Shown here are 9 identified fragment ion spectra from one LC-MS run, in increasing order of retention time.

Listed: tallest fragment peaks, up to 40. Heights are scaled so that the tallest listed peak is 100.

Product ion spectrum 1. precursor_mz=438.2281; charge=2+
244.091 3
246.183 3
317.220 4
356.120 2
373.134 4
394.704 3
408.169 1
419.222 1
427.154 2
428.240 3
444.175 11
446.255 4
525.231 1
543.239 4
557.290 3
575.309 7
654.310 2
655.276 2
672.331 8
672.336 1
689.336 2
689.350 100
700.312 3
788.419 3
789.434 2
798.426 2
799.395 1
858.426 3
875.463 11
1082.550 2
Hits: {"SVNEEAVK": "confident"}
Peak labels:
246.183: y2
317.220: y3
575.309: y5
689.350: y6
788.419: y7
557.290: y5-H2O
672.331: y6-NH3
373.134: NEE internal
444.175: NEEA internal

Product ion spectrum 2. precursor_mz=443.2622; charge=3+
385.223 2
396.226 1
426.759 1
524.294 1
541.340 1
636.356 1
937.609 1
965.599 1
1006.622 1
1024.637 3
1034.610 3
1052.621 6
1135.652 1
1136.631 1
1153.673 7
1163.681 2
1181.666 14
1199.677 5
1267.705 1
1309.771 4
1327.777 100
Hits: {"RLDRPLTLSEK": "confident"}
Peak labels:
385.223: b3
426.759: b7(2+)
965.599: b8
1052.621: b9
1181.666: b10
1153.673: y10-H2O
524.294: b4-NH3
1034.610: b9-H2O
1163.681: b10-H2O
1024.637: a9
1327.777: p

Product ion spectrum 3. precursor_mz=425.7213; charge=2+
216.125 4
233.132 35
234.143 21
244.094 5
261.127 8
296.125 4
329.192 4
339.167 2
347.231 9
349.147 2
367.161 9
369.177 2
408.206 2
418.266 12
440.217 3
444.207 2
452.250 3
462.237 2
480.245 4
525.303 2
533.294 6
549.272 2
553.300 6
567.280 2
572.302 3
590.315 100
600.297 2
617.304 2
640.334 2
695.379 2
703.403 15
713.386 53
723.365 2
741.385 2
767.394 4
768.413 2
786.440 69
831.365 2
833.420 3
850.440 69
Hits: {"M[+15.9949]IGDALSK": "confident"}
Peak labels:
234.143: y2
347.231: y3
418.266: y4
533.294: y5
590.315: y6
703.403: y7
261.127: b2
617.304: b6
572.302: y6-H2O
369.177: b4-CH4SO
440.217: b5-CH4SO
553.300: b6-CH4SO
640.334: b7-CH4SO
233.132: a2
850.440: p
244.094: GDA internal

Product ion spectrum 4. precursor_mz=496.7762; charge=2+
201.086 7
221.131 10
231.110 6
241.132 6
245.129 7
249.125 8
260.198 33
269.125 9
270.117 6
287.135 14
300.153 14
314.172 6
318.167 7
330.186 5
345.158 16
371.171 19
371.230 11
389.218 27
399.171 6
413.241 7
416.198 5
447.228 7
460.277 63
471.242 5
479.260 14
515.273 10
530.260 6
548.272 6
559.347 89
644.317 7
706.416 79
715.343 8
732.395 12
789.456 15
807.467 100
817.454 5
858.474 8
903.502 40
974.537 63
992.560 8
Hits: {"ANTFVAELK": "confident"}
Peak labels:
260.198: y2
460.277: y4
559.347: y5
706.416: y6
807.467: y7
287.135: b3
371.230: y3-H2O
789.456: y7-H2O
903.502: y8-H2O
269.125: b3-H2O
416.198: b4-H2O
715.343: b7-H2O
201.086: AE internal
221.131: TF-CO internal
249.125: TF internal
314.172: AEL internal
413.241: VAEL internal
447.228: FVAE internal

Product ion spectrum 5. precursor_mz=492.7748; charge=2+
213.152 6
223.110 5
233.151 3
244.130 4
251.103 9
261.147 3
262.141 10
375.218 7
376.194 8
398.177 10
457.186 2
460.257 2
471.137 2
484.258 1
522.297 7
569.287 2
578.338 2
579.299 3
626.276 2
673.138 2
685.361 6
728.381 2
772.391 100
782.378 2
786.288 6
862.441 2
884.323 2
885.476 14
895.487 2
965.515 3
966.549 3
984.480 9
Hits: {"VISYFLDK": "confident"}
Peak labels:
262.141: y2
522.297: y4
685.361: y5
772.391: y6
885.476: y7
244.130: y2-H2O
484.258: p-NH3(2+)
223.110: SY-CO internal
251.103: SY internal

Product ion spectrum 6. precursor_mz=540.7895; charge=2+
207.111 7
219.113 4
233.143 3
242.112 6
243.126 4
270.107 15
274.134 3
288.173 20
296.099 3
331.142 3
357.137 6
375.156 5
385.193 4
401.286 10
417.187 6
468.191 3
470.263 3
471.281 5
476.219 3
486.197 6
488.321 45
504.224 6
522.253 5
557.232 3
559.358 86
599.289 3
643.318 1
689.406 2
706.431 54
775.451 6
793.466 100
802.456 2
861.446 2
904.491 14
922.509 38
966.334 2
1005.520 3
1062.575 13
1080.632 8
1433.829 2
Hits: {"GTESFASLLR": "confident"}
Peak labels:
401.286: y3
488.321: y4
559.358: y5
706.431: y6
793.466: y7
922.509: y8
375.156: b4
689.406: y6-NH3
775.451: y7-H2O
904.491: y8-H2O
1005.520: y9-H2O
270.107: b3-H2O
357.137: b4-H2O
219.113: FA internal

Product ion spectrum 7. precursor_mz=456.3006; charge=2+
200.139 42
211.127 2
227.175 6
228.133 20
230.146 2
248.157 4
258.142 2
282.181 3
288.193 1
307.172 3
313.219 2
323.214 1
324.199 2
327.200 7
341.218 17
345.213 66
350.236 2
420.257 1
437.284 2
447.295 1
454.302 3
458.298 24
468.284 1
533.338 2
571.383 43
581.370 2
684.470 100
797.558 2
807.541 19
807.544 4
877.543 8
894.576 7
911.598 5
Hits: {"NLLLLPTK": "confident"}
Peak labels:
248.157: y2
345.213: y3
458.298: y4
571.383: y5
684.470: y6
797.558: y7
228.133: b2
341.218: b3
454.302: b4
230.146: y2-H2O
327.200: y3-H2O
323.214: b3-H2O
437.284: b4-NH3
200.139: a2
313.219: a3
447.295: p-H2O(2+)
911.598: p
227.175: LL internal

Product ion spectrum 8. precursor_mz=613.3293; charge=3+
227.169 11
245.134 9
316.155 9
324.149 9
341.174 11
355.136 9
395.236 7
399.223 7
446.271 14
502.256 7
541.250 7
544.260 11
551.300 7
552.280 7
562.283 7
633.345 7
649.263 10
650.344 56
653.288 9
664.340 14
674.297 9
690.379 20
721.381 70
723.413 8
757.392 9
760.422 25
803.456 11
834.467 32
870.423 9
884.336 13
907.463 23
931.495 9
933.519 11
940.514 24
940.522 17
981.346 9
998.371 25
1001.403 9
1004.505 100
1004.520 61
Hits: {"HWLVNAIPM[+15.9949]AGSVDALK": "probable"}
Peak labels:
760.422: y8
907.463: y9
1004.505: y10
324.149: b2
650.344: b5
721.381: b6
834.467: b7
940.514: y10-CH4SO
399.223: VDAL internal

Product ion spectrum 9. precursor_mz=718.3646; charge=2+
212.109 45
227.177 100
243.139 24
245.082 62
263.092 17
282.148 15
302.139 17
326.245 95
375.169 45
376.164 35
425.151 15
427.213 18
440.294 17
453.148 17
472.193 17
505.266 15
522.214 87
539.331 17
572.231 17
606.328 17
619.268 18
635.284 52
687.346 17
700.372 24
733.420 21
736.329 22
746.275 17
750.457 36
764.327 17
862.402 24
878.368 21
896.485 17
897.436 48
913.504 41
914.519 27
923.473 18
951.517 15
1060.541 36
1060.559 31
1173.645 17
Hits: {"ILVVNPNYM[+15.9949]LED": "confident"}
Peak labels:
263.092: y2
227.177: b2
326.245: b3
750.457: b7
913.504: b8
1060.541: b9
1173.645: b10
245.082: y2-H2O
733.420: b7-NH3
896.485: b8-NH3
375.169: PNY internal
425.151: NYM[+15.9949] internal

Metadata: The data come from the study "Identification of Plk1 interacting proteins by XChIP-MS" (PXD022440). Origin (species): Xenopus laevis. Recorded for this sample: material: chromatin immunoprecipitate from sperm nuclei replicated in egg extract; extract: formaldehyde cross-linked chromatin immunoprecipitation, in-gel tryptic digest. Digest: trypsin. Note that the instrument was TripleTOF 4600.